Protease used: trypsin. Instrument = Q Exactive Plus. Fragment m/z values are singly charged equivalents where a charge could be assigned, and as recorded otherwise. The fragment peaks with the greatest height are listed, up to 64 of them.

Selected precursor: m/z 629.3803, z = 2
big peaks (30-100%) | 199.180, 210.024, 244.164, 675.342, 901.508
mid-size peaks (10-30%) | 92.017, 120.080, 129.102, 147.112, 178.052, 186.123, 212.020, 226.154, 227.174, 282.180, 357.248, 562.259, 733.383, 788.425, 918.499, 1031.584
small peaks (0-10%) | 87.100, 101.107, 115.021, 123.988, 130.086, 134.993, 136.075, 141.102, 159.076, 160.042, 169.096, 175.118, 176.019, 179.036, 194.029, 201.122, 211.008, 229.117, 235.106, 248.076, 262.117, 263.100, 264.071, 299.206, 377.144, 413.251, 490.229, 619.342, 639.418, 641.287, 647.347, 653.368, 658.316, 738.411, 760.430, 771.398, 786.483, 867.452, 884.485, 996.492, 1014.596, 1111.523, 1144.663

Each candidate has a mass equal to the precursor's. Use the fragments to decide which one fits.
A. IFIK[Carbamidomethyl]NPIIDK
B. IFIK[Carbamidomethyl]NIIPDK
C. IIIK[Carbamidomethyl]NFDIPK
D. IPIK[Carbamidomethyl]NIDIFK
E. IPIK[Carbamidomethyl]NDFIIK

Answer: C (IIIK[Carbamidomethyl]NFDIPK).

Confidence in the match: very likely, 90%
Explained peaks: 101.107 (imm(K)) | 120.080 (imm(F)) | 129.102 (y1-H2O) | 130.086 (y1-NH3) | 147.112 (y1) | 199.180 (a2) | 201.122 (int. DI-CO) | 226.154 (y2-H2O) | 227.174 (b2) | 229.117 (int. DI) | 235.106 (int. FD-CO) | 244.164 (y2) | 262.117 (int. NF) | 263.100 (int. FD) | 299.206 (int. IK[Carbamidomethyl]) | 357.248 (y3) | 377.144 (int. NFD) | 413.251 (int. IK[Carbamidomethyl]N) | 490.229 (int. NFDI) | 562.259 (int. K[Carbamidomethyl]NFD) | 619.342 (y5) | 639.418 (b5) | 733.383 (y6) | 786.483 (b6) | 884.485 (b7-NH3) | 901.508 (b7) | 918.499 (y7) | 1014.596 (b8) | 1031.584 (y8) | 1144.663 (y9)